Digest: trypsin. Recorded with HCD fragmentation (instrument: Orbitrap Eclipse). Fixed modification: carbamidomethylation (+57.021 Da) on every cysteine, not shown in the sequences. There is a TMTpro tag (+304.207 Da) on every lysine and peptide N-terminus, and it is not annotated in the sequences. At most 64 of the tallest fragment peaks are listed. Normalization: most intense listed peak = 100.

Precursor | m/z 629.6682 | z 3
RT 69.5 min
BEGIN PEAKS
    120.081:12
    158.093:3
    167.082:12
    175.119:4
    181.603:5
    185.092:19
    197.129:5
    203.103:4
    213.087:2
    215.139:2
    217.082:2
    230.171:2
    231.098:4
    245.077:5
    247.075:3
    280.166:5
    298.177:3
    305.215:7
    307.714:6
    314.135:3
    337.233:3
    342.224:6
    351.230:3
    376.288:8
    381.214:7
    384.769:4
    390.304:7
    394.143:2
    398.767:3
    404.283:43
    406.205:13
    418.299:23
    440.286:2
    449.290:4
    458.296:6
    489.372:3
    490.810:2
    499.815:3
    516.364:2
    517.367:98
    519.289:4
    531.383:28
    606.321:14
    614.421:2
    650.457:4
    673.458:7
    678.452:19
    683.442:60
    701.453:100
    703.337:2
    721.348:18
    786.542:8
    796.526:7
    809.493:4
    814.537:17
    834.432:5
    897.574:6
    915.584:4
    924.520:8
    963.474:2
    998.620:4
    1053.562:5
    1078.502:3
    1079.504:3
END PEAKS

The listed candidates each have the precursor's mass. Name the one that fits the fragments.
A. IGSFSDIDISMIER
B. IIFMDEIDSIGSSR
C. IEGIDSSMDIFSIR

B.

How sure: very high
Peak annotations:
m/z 120.081: imm(F)
m/z 158.093: y1-NH3+
m/z 175.119: y1+
m/z 305.215: intact tag
m/z 390.304: a1+
m/z 394.143: internal FMD
m/z 406.205: y4+
m/z 418.299: b1+
m/z 519.289: y5+
m/z 531.383: b2+
m/z 606.321: y6+
m/z 650.457: a3+
m/z 678.452: b3+
m/z 703.337: y7-H2O+
m/z 721.348: y7+
m/z 809.493: b4+
m/z 834.432: y8+
m/z 924.520: b5+
m/z 963.474: y9+
m/z 1053.562: b6+
m/z 1078.502: y10+
m/z 1079.504: y10+ isotope